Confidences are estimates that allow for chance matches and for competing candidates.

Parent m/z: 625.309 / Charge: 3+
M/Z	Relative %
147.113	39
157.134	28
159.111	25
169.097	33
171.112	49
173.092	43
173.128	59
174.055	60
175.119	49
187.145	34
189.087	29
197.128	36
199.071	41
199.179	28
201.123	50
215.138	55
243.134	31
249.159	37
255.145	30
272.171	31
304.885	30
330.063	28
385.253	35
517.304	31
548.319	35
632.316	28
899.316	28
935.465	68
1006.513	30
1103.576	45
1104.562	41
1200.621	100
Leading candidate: ESDTGLAPPALW(+3.99)DLAADK, probability 40%
Labelled peaks: {"147.113": "y1", "189.087": "a2", "199.071": "b2-H2O", "517.304": "y5", "632.316": "y6", "935.465": "y8", "1006.513": "y9", "1103.576": "y10", "1200.621": "y11"}

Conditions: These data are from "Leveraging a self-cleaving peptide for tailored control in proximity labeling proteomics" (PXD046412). Source organism: Homo sapiens. Sample conditions: material: cells; extract: streptavidin pull-down of biotinylated proteins. Digestion was done with trypsin. Instrument used: Q Exactive HF. Note that fragments of known charge are reported as if singly charged.